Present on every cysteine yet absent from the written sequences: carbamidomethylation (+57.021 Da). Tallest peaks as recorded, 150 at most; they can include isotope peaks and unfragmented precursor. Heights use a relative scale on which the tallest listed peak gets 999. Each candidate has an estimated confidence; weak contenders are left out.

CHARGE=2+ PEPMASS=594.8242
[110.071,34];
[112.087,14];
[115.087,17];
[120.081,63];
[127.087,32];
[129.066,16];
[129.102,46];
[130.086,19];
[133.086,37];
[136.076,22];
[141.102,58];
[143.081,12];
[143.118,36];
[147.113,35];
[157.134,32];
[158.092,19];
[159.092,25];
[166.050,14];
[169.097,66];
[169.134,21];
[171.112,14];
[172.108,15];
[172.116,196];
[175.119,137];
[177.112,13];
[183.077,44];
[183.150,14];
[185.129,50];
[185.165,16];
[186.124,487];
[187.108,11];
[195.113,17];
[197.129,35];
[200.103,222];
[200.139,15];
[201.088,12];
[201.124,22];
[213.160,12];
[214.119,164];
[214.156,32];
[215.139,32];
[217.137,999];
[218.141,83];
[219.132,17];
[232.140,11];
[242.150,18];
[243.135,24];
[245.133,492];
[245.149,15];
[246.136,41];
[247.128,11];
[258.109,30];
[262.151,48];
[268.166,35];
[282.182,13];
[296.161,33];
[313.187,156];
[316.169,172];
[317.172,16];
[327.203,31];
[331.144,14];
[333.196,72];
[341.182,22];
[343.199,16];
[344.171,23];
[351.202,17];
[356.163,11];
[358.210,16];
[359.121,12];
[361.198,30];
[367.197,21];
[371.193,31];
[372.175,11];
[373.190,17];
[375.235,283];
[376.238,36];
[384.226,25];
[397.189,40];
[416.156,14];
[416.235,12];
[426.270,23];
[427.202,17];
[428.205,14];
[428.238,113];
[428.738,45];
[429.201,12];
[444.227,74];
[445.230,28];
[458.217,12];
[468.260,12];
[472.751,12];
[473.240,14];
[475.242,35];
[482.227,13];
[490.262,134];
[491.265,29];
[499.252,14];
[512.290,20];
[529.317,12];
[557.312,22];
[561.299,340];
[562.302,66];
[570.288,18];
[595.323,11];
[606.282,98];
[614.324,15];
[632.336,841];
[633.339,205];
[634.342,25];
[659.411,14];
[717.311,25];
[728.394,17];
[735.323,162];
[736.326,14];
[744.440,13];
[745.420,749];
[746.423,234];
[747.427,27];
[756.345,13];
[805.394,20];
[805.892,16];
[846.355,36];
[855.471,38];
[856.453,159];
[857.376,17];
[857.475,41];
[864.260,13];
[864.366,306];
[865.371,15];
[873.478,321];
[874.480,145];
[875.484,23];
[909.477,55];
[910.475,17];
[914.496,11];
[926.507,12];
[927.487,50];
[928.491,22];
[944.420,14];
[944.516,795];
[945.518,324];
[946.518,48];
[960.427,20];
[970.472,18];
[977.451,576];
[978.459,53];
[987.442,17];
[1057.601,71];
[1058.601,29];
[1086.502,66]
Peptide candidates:
* MLAQLAADISR - very high, 99%
Matched intensity: 67%
Bonds covered: 10 of 10
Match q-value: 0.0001
Source protein: Chromosome segregation protein ParM (GQ588_07230, A0A857DGK6)
Position in protein: 291-301
Order not fixed by the main ion series: none
Interpreted peaks: 112.09 is imm. R-NH3, 115.09 is int(AA-CO), 143.08 is int(AA), 157.13 is int(LA-CO), 158.09 is y(1)-NH3, 172.11 is int(AQ-CO), 175.12 is y(1), 185.13 is int(LA), 200.10 is int(AQ), 201.12 is int(IS), 214.16 is int(QL-CO), 217.14 is a(2), 218.14 is a(2) isotope, 242.15 is int(QL), 245.13 is b(2), 246.14 is b(2) isotope, 258.11 is int(AAD), 262.15 is y(2), 313.19 is int(LAQ), 316.17 is b(3), 317.17 is b(3) isotope, 358.21 is y(3)-NH3, 371.19 is int(LAAD), 375.24 is y(3), 376.24 is y(3) isotope, 384.23 is int(AQLA), 416.24 is a(4), 426.27 is int(LAQL), 427.20 is b(4)-NH3, 428.24 is y(8)-H2O++, 428.74 is y(8)-H2O++ isotope, 444.23 is b(4), 445.23 is b(4) isotope, 473.24 is y(4)-NH3, 490.26 is y(4), 491.27 is y(4) isotope, 529.32 is a(5), 557.31 is b(5), 561.30 is y(5), 562.30 is y(5) isotope, 614.32 is y(6)-H2O, 632.34 is y(6), 633.34 is y(6) isotope, 634.34 is y(6) 2nd isotope, 728.39 is y(7)-NH3, 745.42 is y(7), 746.42 is y(7) isotope, 747.43 is y(7) 2nd isotope, 855.47 is y(8)-H2O, 856.45 is y(8)-NH3, 873.48 is y(8), 874.48 is y(8) isotope, 875.48 is y(8) 2nd isotope, 926.51 is y(9)-H2O, 944.52 is y(9), 945.52 is y(9) isotope, 946.52 is y(9) 2nd isotope, 1057.60 is y(10), 1058.60 is y(10) isotope
Another precursor seems to contribute: NVLEEMNWR [z=2] - 214.12 is b(2), 327.20 is b(3), 361.20 is y(2), 475.24 is y(3), 606.28 is y(4), 735.32 is y(5), 864.37 is y(6), 977.45 is y(7)

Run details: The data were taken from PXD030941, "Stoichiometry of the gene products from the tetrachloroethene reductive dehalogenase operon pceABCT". Origin (species): Dehalobacter restrictus. The protease used was trypsin. Which instrument and fragmentation? Orbitrap Exploris 480 and HCD.